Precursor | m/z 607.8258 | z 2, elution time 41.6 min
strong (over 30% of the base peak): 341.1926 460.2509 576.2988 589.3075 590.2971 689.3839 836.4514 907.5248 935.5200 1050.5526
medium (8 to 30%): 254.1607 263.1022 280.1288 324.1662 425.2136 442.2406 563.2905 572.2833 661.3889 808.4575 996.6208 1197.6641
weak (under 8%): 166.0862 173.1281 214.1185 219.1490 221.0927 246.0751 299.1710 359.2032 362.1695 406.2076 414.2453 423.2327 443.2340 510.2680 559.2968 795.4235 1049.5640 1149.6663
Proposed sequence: RPHNAIFVNF, confident, 99%
PTMs: none
Chemical formula: C57H83N17O13
Error: +1.2 ppm
Explained intensity: 54%
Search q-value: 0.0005
Measured neutral mass: 1213.637 Da
Fragment matches: 166.0862 = y1, 214.1185 = int. VN, 254.1607 = b2, 263.1022 = y2-17, 280.1288 = y2, 299.1710 = int. NAI, 362.1695 = y3-17, 576.2988 = b5, 661.3889 = a6, 689.3839 = b6, 808.4575 = a7, 836.4514 = b7, 907.5248 = a8, 935.5200 = b8, 1049.5640 = b9

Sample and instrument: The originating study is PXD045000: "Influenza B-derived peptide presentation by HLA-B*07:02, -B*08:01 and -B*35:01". Sample species: Homo sapiens. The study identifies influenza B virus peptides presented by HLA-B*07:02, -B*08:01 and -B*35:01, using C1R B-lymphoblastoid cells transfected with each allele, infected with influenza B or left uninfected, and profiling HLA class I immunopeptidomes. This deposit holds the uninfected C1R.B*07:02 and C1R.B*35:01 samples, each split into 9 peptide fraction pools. Experimental condition: strain: C1R.B*07:02; material: B-lymphoblastoid cells; genotype: transfected with HLA-B*07:02; treatment: uninfected; extract: HLA class I peptides immunopurified with W6/32 antibody; fraction: pool 5. Protease digestion: not performed. Spectra were acquired on Q Exactive.